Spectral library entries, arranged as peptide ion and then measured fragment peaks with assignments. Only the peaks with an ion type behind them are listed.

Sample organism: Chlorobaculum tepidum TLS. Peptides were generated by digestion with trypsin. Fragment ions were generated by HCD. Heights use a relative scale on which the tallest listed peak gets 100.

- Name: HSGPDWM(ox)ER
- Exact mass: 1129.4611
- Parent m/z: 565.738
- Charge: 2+
197.1030 13 a(2)+
207.0877 5 b(2)-H2O+
225.0979 76 b(2)+
264.1076 6 b(3)-H2O+
282.1203 5 b(3)+
425.1803 7 y(6)++
476.1897 6 b(5)-H2O+
494.2004 13 b(5)+
533.7388 52 parent-CH4SO++
556.7328 42 parent-H2O++
573.2776 29 y(4)-CH4SO+
637.2762 15 y(4)+
752.3021 6 y(5)+
785.3580 17 y(6)-CH4SO+
842.3788 66 y(7)-CH4SO+
849.3554 12 y(6)+
906.3771 42 y(7)+
929.4106 100 y(8)-CH4SO+
993.4089 51 y(8)+
$$$$
Assignment confidence: high